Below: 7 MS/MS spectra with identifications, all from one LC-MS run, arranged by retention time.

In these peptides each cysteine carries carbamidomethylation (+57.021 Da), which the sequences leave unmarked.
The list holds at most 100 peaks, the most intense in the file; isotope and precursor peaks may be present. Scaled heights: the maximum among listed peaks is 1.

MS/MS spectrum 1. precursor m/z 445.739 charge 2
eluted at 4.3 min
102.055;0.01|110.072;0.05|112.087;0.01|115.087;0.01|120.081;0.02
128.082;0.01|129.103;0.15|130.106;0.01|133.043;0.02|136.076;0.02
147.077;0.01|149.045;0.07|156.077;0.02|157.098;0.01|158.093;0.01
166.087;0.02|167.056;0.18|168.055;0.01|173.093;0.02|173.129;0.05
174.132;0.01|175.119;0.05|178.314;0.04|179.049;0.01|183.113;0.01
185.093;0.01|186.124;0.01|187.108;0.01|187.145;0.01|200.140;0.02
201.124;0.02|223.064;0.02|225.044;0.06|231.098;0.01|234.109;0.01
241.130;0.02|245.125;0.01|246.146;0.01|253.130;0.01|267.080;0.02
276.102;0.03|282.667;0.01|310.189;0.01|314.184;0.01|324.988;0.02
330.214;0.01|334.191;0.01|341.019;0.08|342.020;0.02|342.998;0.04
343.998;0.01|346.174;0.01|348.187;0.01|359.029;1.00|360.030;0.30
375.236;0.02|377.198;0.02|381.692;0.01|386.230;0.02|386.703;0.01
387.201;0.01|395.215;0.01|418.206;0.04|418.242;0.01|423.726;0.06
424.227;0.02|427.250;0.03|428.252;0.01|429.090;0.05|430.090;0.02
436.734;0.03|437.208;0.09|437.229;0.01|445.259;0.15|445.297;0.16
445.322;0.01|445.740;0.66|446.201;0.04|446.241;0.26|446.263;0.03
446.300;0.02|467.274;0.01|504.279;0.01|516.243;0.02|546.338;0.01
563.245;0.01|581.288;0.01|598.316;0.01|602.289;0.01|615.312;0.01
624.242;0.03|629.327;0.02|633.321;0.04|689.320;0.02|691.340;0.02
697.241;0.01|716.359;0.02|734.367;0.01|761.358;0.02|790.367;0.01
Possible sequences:
  TREELSR - 0.90
Calculated mass: 889.4617 Da
Measured neutral mass: 889.463 Da
Cleavage: one end was not made by the enzyme
Order taken from the database: none
Peak labels:
102.055	immonium E
112.087	immonium R-NH3
158.093	y_1-NH3
175.119	y_1
241.130	b_2-NH3
245.125	y_2-NH3
375.236	y_3
386.703	y_6-NH3++
387.201	y_6-NH3++ M+1
395.215	y_6++
436.734	prec-H2O++
437.229	prec-NH3++
445.740	prec++
446.241	prec++ M+1
504.279	y_4
516.243	b_4
615.312	y_5-H2O
629.327	b_5
633.321	y_5
716.359	b_6

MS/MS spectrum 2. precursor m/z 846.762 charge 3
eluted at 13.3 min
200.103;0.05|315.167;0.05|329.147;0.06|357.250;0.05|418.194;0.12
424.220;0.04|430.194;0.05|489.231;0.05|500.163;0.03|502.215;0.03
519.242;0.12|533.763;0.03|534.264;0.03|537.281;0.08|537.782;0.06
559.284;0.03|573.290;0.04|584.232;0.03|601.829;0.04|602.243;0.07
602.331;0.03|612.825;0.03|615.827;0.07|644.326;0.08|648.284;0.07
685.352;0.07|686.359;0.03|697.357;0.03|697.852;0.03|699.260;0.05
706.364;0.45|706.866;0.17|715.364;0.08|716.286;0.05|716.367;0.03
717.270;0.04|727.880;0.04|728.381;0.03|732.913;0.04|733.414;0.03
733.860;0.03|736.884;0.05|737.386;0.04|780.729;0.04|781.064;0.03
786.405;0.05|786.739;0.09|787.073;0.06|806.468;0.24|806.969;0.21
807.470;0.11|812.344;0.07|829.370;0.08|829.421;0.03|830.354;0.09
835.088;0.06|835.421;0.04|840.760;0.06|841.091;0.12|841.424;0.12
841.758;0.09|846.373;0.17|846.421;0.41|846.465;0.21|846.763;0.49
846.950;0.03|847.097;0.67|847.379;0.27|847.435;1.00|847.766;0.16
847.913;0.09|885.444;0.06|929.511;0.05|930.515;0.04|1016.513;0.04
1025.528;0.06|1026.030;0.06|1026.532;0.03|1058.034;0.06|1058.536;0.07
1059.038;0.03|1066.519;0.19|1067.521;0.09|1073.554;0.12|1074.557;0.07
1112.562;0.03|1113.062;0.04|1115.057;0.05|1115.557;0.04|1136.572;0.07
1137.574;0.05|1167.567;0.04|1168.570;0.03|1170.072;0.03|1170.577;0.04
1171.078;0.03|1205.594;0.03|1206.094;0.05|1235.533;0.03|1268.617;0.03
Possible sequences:
  KADSSPVKAGVETTTPSKQSN(+0.98)NKY - 0.95
Calculated mass: 2537.2609 Da
Measured neutral mass: 2537.264 Da
Order taken from the database: P6-V7, K8-T13, P16-N21, K23-Y24
Peak labels:
315.167	b_3
424.220	y_3
489.231	b_5
533.763	y_9++
534.264	y_9++ M+1
685.352	b_7
686.359	b_7 M+1
727.880	b_15-H2O++
728.381	b_15-H2O++ M+1
736.884	b_15++
737.386	b_15++ M+1
840.760	prec-H2O+++
841.091	prec-NH3+++
841.424	prec-NH3+++ M+1
841.758	prec-NH3+++ M+2
846.763	prec+++
847.097	prec+++ M+1
847.435	prec+++ M+2
847.766	prec+++ M+3
1025.528	y_19++
1026.030	y_19++ M+1
1026.532	y_19++ M+2
1058.034	b_21++
1058.536	b_21++ M+1
1059.038	b_21++ M+2
1066.519	y_9
1067.521	y_9 M+1
1112.562	y_21++
1113.062	y_21++ M+1
1115.057	b_22++
1115.557	b_22++ M+1
1167.567	y_10
1168.570	y_10 M+1
1170.072	y_22++
1170.577	y_22++ M+1
1171.078	y_22++ M+2
1205.594	y_23++
1206.094	y_23++ M+1
1268.617	y_11

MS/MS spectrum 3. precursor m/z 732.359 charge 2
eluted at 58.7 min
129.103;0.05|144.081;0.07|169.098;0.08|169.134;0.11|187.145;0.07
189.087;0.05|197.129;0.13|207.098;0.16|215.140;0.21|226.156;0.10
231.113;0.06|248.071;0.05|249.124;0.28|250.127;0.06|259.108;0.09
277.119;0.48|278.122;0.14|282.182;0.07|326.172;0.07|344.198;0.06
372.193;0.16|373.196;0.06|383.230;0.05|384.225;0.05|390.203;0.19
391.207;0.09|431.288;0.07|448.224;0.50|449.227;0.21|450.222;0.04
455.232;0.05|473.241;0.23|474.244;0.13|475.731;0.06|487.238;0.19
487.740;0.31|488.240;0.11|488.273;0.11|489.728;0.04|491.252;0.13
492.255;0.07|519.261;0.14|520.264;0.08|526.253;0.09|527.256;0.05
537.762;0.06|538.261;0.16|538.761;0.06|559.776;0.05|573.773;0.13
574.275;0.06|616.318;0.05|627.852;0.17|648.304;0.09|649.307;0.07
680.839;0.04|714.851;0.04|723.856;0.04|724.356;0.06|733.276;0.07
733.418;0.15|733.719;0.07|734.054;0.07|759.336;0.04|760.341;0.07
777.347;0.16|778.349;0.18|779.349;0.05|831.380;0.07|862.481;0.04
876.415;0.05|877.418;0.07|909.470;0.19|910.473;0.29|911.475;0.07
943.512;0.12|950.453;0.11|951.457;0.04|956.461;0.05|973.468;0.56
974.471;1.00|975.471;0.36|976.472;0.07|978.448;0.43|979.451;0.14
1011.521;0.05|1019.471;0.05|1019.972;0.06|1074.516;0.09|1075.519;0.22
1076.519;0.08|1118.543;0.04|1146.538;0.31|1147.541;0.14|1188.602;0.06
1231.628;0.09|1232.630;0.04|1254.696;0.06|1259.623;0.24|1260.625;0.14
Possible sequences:
  EFLTPVEEAPKGM(+15.99) - 0.99
Calculated mass: 1462.7014 Da
Measured neutral mass: 1462.703 Da
Cleavage: one end was not made by the enzyme
Order taken from the database: E1-F2, P10-M13
Peak labels:
249.124	a_2
250.127	a_2 M+1
259.108	b_2-H2O
277.119	b_2
278.122	b_2 M+1
326.172	internal-PVE
372.193	b_3-H2O
373.196	b_3-H2O M+1
384.225	y_4-CH4SO
390.203	b_3
391.207	b_3 M+1
448.224	y_4
449.227	y_4 M+1
473.241	b_4-H2O
474.244	b_4-H2O M+1
487.238	y_9++
491.252	b_4
492.255	b_4 M+1
519.261	y_5
520.264	y_5 M+1
526.253	internal-PVEEA
527.256	internal-PVEEA M+1
537.762	y_10++
648.304	y_6
649.307	y_6 M+1
759.336	y_7-H2O
777.347	y_7
876.415	y_8
909.470	y_9-CH4SO
973.468	y_9
1074.516	y_10

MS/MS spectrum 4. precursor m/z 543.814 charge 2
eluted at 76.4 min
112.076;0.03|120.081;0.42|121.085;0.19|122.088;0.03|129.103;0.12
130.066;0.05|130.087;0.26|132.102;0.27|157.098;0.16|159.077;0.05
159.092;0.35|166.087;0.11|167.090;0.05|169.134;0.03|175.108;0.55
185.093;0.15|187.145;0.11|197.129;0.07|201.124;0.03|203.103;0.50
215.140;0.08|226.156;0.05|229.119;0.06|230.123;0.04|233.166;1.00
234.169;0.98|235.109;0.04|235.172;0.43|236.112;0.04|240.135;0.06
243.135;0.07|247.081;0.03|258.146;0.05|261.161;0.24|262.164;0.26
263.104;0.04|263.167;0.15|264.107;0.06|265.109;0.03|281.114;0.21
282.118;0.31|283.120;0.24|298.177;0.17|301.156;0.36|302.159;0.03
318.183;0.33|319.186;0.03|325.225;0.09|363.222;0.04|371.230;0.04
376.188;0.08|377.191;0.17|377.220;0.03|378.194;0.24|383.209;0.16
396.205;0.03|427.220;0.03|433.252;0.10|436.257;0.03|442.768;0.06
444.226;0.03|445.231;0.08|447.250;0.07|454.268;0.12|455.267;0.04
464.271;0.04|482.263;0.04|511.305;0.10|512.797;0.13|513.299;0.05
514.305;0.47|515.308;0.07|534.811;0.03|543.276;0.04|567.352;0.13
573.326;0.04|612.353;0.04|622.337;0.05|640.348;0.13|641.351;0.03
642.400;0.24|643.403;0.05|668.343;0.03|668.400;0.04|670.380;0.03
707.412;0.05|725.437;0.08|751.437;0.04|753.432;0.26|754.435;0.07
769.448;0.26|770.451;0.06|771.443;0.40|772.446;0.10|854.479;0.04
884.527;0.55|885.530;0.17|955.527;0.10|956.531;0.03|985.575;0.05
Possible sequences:
  TTIEKPVWL - 0.99
Calculated mass: 1085.6121 Da
Measured neutral mass: 1085.613 Da
Cleavage: one end was not made by the enzyme
Order taken from the database: none
Peak labels:
132.102	y_1
159.092	immonium W
169.134	internal-PV-CO
175.108	a_2
185.093	b_2-H2O
187.145	internal-TI-CO
197.129	internal-PV
203.103	b_2
215.140	internal-TI
226.156	internal-KP
240.135	internal-EK-H2O
243.135	internal-IE
258.146	internal-EK
298.177	b_3-H2O
318.183	y_2
319.186	y_2 M+1
325.225	internal-KPV
371.230	internal-IEK
377.220	y_6-H2O++
383.209	internal-PVW
427.220	b_4-H2O
442.768	y_7++
445.231	b_4
454.268	internal-EKPV
455.267	internal-EKPV M+1
511.305	internal-KPVW
514.305	y_4
515.308	y_4 M+1
534.811	prec-H2O++
573.326	b_5
642.400	y_5
643.403	y_5 M+1
670.380	b_6
751.437	b_7-H2O
753.432	y_6-H2O
754.435	y_6-H2O M+1
769.448	b_7
770.451	b_7 M+1
771.443	y_6
772.446	y_6 M+1
884.527	y_7
885.530	y_7 M+1
955.527	b_8
956.531	b_8 M+1
985.575	y_8

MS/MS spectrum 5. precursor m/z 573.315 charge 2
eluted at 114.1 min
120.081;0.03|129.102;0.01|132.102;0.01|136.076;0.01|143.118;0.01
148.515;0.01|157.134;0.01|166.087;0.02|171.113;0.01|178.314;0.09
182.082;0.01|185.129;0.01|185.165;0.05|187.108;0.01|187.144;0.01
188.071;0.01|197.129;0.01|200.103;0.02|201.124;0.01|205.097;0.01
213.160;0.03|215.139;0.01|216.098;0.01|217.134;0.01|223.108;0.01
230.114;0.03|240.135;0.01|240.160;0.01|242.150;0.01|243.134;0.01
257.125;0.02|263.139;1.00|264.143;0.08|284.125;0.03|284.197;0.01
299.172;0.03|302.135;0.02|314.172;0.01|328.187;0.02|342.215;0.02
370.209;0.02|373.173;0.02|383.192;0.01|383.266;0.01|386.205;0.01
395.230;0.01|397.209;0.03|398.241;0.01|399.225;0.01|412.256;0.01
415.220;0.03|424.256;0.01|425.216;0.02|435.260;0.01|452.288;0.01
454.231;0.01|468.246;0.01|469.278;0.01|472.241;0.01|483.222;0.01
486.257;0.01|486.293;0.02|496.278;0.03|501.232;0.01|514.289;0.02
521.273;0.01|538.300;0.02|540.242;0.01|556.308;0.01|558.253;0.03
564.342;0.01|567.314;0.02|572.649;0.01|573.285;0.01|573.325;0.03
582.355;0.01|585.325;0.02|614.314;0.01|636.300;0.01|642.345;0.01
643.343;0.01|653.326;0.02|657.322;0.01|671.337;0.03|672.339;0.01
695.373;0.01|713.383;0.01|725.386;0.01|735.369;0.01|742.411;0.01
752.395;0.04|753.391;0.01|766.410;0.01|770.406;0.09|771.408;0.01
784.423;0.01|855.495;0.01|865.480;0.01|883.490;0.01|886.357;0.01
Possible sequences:
  LVDSVAQGIPF - 0.99
Calculated mass: 1144.6128 Da
Measured neutral mass: 1144.615 Da
Cleavage: one end was not made by the enzyme
Order taken from the database: L1-V2
Peak labels:
120.081	immonium F
143.118	internal-VA-CO
166.087	y_1
171.113	internal-VA
185.165	a_2
187.108	internal-SV
200.103	internal-AQ
213.160	b_2
257.125	internal-AQG
263.139	y_2
264.143	y_2 M+1
284.125	internal-VDS-H2O
299.172	internal-VAQ
302.135	internal-VDS
328.187	b_3
370.209	internal-AQGI
373.173	internal-DSVA
386.205	internal-SVAQ
397.209	b_4-H2O
415.220	b_4
486.293	a_5
496.278	b_5-H2O
514.289	b_5
567.314	b_6-H2O
585.325	b_6
695.373	b_7-H2O
713.383	b_7
742.411	a_8
752.395	b_8-H2O
753.391	b_8-H2O M+1
770.406	b_8
771.408	b_8 M+1
855.495	a_9
865.480	b_9-H2O
883.490	b_9

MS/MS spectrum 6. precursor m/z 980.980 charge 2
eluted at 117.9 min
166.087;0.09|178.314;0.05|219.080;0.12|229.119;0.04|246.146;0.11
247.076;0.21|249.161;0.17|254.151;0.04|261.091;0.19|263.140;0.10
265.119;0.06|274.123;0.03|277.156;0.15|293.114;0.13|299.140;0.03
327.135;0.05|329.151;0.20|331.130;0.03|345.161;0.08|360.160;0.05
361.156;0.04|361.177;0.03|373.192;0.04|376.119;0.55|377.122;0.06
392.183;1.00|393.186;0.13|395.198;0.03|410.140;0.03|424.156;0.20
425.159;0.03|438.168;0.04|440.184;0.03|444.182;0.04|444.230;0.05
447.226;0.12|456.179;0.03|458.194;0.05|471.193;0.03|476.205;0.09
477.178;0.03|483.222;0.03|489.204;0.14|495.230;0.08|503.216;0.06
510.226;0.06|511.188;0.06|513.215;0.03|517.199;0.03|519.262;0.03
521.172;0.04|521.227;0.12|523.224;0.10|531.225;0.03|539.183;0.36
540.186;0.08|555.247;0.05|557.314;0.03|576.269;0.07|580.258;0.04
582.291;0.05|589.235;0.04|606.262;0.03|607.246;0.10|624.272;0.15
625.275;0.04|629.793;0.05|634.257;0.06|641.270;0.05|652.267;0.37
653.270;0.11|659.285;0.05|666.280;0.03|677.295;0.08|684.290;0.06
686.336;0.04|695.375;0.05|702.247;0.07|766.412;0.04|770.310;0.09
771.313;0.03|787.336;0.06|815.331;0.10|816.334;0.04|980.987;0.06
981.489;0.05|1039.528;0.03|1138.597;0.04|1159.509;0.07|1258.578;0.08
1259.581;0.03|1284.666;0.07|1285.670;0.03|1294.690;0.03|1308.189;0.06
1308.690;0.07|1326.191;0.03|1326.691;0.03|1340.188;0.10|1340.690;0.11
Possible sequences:
  SLCSTQPDGNVVIACLVQ - 0.90
Calculated mass: 1959.9394 Da
Measured neutral mass: 1959.945 Da
Cleavage: one end was not made by the enzyme
Order taken from the database: S1-C3, S4-Q6, P7-V11, I13-A14, C15-L16, V17-Q18
Peak labels:
229.119	y_2-NH3
246.146	y_2
361.156	b_3
519.262	y_4
531.225	b_5-H2O
659.285	b_6-H2O
677.295	b_6
980.987	prec++
981.489	prec++ M+1
1159.509	b_11
1258.578	b_12
1259.581	b_12 M+1
1284.666	y_12
1285.670	y_12 M+1

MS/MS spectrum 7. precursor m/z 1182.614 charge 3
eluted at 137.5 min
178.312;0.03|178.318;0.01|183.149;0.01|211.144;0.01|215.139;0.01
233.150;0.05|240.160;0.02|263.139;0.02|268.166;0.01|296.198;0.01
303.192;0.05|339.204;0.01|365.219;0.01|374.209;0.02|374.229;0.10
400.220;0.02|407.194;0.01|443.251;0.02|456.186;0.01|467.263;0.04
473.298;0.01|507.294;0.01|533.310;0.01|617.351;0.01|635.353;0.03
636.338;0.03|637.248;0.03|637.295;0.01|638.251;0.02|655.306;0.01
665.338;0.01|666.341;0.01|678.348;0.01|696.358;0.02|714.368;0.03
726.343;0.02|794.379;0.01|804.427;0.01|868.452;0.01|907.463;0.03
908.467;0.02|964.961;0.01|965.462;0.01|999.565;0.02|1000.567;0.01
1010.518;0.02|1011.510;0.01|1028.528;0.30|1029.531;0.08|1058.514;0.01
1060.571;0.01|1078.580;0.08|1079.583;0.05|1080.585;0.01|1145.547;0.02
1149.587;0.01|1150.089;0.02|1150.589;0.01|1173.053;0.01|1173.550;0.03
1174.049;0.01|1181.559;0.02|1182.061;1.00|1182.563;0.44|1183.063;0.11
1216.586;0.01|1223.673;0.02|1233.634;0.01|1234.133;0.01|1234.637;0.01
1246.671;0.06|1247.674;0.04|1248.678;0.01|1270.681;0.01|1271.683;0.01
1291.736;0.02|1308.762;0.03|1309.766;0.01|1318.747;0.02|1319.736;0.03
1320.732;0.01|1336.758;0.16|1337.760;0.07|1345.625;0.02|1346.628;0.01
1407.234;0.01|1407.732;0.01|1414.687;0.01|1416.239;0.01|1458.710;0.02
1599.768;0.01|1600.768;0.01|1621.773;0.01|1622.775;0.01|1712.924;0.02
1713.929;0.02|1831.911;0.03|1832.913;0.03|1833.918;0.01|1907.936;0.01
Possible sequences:
  VTIEPSSPGPIPAPGLAQPIYIEASSSHVTEGQTL via the M+2 peak - 0.99
Calculated mass: 3542.8144 Da
Measured neutral mass: 3544.820 Da (M+2 peak)
Order taken from the database: V1-E4, P5-S7, P8-I11, P12-A13, P14-Q18, P19-I20, S26-Q33, T34-L35
Peak labels:
215.139	y_2-H2O
233.150	y_2
268.166	internal-GPI
296.198	b_3-H2O
339.204	internal-QPI
365.219	internal-PGPI
374.209	internal-PIY
400.220	y_4-H2O
443.251	b_4
467.263	internal-PGLAQ
507.294	internal-PAPGLA
533.310	internal-PGPIPA
696.358	b_7-H2O
714.368	b_7
1058.514	y_10
1060.571	b_11-H2O
1078.580	b_11
1079.583	b_11 M+1
1080.585	b_11 M+2
1145.547	y_11
1149.587	y_22++
1150.089	y_22++ M+1
1150.589	y_22++ M+2
1216.586	y_12
1233.634	y_24++
1234.133	y_24++ M+1
1234.637	y_24++ M+2
1246.671	b_13
1247.674	b_13 M+1
1248.678	b_13 M+2
1345.625	y_13
1346.628	y_13 M+1
1407.234	y_28-NH3++
1407.732	y_28-NH3++ M+1
1458.710	y_14
1621.773	y_15
1622.775	y_15 M+1
1712.924	b_18
1713.929	b_18 M+1
1831.911	y_17
1832.913	y_17 M+1
1833.918	y_17 M+2

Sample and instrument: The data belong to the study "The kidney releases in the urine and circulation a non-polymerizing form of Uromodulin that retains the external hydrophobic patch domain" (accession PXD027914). Sampled organism(s): Homo sapiens. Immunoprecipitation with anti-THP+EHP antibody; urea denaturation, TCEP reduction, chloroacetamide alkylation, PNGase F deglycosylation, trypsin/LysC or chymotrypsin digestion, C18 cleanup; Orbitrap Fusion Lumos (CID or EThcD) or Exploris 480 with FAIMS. Sample conditions: method: Orbitrap Fusion Lumos, chymotrypsin digest, EThcD. Enzymatic digestion was performed using chymotrypsin. Ions fragmented via HCD.